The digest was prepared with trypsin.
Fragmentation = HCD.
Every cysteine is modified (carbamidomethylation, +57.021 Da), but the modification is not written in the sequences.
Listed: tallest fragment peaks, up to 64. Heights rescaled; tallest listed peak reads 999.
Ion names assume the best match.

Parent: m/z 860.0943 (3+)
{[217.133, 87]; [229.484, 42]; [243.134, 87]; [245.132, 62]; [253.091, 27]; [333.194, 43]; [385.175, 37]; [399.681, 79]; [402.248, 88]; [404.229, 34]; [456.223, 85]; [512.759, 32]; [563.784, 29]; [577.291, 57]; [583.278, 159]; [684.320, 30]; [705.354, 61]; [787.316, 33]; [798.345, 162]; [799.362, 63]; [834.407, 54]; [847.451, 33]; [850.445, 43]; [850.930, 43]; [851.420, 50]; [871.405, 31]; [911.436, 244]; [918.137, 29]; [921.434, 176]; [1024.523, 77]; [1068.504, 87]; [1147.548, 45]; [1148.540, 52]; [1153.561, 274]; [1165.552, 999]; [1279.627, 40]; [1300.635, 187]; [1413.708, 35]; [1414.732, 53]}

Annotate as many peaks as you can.
- y3, 402.248
- y6, 705.354
- y7, 834.407
- y8, 921.434
- y9, 1068.504
- y10, 1165.552
- y10^2+, 583.278
- y20^2+, 1147.548
- b6, 684.320
- b7, 798.345
- b7^2+, 399.681
- b8, 911.436
- b8^2+, 456.223
- b9, 1024.523
- b9^2+, 512.759
- b10, 1153.561
- b10^2+, 577.291
- b11, 1300.635
- b12, 1413.708
- y10-NH3, 1148.540
- int(LE), 243.134

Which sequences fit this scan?
1. FHGDLNNILEFIPFSESTDLNR (confidence 99%)